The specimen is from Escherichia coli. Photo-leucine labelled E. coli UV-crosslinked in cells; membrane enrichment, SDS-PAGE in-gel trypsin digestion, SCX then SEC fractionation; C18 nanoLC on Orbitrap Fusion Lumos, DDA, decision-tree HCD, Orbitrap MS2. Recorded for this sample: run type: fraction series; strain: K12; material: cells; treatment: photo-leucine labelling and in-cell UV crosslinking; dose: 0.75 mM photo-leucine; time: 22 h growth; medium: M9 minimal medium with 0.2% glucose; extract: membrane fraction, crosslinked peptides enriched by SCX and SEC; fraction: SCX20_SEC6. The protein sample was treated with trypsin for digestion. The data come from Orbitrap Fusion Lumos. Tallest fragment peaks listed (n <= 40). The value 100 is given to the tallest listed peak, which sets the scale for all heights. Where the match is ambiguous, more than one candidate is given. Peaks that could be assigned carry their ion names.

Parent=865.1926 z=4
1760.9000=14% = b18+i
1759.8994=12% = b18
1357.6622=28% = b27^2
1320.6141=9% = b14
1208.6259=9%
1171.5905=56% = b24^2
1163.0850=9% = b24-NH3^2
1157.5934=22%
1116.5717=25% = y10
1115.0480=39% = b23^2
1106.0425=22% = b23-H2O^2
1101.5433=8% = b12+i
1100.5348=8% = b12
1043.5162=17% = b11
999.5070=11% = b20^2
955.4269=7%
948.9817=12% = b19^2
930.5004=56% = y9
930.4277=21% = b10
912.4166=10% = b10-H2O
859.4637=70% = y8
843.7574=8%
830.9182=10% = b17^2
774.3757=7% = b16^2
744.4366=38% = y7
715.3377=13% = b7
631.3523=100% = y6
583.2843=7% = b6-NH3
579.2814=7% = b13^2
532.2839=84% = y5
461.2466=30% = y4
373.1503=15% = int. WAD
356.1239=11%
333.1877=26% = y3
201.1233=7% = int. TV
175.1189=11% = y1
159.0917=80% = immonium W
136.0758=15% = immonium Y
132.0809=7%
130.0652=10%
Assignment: AGTVRDDAGSLGGYLNLVHTSSGLWADIVAQGTR 0.99
Chemical formula: C149H237N45O50; Share of listed intensity explained: 92%; Bonds covered: 21 of 33; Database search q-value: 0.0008; Organism: Escherichia coli; Order not fixed by the main ion series: A1-D7, A8-S10, L15-N16, S21-G23, G32-T33